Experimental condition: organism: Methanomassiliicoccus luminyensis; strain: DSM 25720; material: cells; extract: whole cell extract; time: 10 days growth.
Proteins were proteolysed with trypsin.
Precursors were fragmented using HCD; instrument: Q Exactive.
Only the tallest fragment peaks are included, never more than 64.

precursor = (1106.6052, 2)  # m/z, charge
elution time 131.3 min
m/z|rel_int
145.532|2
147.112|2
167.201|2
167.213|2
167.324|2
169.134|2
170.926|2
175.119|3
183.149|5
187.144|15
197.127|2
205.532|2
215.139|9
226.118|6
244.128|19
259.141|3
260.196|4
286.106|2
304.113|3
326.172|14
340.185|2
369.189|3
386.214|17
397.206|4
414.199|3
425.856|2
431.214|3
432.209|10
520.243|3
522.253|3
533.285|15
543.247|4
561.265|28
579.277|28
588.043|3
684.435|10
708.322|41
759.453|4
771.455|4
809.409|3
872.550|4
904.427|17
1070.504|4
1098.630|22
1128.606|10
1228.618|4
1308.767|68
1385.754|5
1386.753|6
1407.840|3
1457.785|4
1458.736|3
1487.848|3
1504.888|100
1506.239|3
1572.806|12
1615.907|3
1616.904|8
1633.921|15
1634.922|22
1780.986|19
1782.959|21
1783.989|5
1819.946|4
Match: STDKFEPVPLPEILIFPNR (prob. 0.99)
Modifications: none
Theoretical neutral mass: 2211.1940 Da
Intensity explained: 74%
Bond coverage: 12 of 18
Order taken from the database: S1-D3, P9-L10, P11-E12, P17-N18
Peak assignments: 175.119 y_1, 386.214 y_3, 533.285 y_4, 759.453 y_6, 872.550 y_7, 1098.630 y_9, 1308.767 y_11, 1407.840 y_12, 1504.888 y_13, 1633.921 y_14, 1780.986 y_15, 304.113 b_3, 432.209 b_4, 579.277 b_5, 708.322 b_6, 904.427 b_8, 369.189 y_3-NH3, 1487.848 y_13-NH3, 1615.907 y_14-H2O, 1616.904 y_14-NH3, 286.106 b_3-H2O, 414.199 b_4-H2O, 561.265 b_5-H2O, 169.134 internal PV-CO, 197.127 internal PV, 244.128 internal DK, 326.172 internal EPV, 340.185 internal LPE, 520.243 internal DKFE, 1634.922 y_14 isotope